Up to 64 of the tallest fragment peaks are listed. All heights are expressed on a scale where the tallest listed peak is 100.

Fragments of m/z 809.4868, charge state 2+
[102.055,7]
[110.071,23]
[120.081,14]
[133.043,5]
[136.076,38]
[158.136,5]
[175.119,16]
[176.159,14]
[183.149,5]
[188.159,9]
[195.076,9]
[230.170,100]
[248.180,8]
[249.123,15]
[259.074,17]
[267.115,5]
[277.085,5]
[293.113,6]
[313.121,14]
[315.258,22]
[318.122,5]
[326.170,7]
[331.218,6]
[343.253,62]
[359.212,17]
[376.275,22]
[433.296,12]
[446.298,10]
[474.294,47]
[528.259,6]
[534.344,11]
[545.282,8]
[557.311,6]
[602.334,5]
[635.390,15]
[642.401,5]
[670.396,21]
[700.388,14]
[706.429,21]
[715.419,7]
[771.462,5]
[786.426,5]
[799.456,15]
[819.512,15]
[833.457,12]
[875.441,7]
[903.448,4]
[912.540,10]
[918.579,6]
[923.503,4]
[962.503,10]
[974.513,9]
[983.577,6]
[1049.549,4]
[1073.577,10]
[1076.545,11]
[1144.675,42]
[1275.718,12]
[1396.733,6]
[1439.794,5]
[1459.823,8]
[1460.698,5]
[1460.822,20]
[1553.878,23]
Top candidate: (tmt)-LMPEVIATTGK(tmt) (prob. 0.99)
PTMs: a TMT 6/10/11-plex tag on the N-terminus and a TMT 6/10/11-plex tag on K11
Elemental formula: C67[13C]8H130N14[15N]2O20S
Calculated mass: 1616.9577 Da
Precursor mass error: +0.8 ppm
Explained intensity: 51%
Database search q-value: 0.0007
Protein: TOG domain-containing protein (NEMVEDRAFT_v1g168356, A7SAH1)
Species: Nematostella vectensis
Precursor neutral mass: 1616.959 Da
Stretches of unproven order: P3-E4
Peak labels: imm(E) = 102.055, intact tag = 230.170, a1 = 315.258, int. PEV = 326.170, b1 = 343.253, y1 = 376.275, y2 = 433.296, a2 = 446.298, b2 = 474.294, y3 = 534.344, y4 = 635.390, b4 = 700.388, y5 = 706.429, a5 = 771.462, b5 = 799.456, y6 = 819.512, b6 = 912.540, y7 = 918.579, b7 = 983.577, y9 = 1144.675, y10 = 1275.718

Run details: Organism(s): Nematostella vectensis. Experimental condition: material: decellularized mesoglea (extracellular matrix). enzyme=trypsin. The spectra were recorded on Q Exactive.